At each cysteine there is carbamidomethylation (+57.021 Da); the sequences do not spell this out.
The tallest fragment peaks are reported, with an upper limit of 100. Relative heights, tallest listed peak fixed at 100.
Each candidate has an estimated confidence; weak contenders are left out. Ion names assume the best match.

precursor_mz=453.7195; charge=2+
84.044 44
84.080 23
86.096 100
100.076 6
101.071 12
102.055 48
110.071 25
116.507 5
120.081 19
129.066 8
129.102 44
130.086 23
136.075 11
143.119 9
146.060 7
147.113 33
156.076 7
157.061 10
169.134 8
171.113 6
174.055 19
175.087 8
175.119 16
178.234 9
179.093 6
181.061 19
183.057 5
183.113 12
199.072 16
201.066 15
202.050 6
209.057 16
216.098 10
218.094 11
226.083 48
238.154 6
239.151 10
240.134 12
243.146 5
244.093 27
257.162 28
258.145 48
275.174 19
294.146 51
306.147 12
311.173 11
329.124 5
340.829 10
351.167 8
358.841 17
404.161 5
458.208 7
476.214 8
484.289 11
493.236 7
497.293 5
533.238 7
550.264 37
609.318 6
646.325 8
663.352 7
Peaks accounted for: 147.113 (y(1) +K); 275.174 (y(2) +Q); 493.236 (y(3) +W[Dioxidation]); 550.264 (y(4) +G); 663.352 (y(5) +L); 244.093 (b(2) +EN); 129.102 (y(1)-H2O); 130.086 (y(1)-NH3); 257.162 (y(2)-H2O); 258.145 (y(2)-NH3); 476.214 (y(3)-NH3); 533.238 (y(4)-NH3); 646.325 (y(5)-NH3); 226.083 (b(2)-H2O); 102.055 (a(1)); 216.098 (a(2)); 143.119 (int. LG-CO); 171.113 (int. LG); 404.161 (int. GW[Dioxidation]Q); 84.044 (imm. E-H2O); 84.080 (imm. K-NH3); 86.096 (imm. L/I); 101.071 (imm. Q)
Match: ENLGW[Dioxidation]QK
Assignment confidence: very likely, 90%
Modified residues: dioxidation on W5 | Elemental formula: C39H59N11O14 | Calculated mass: 905.4243 Da | Mass error: +0.2 ppm | Intensity explained: 58% | Measured neutral mass: 905.424 Da | Order not fixed by the main ion series: E1-N2

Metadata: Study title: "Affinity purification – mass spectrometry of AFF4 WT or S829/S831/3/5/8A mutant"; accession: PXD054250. The sample was obtained from Homo sapiens. Recorded for this sample: strain: HEK293T; material: cells; treatment: insulin; dose: 100 nM; time: 30 min; extract: anti-FLAG immunoprecipitation. Digestion enzyme: trypsin. Spectra were acquired on Orbitrap Fusion Lumos. Multiply charged fragments may be listed at their singly charged m/z, since the data were charge-deconvoluted.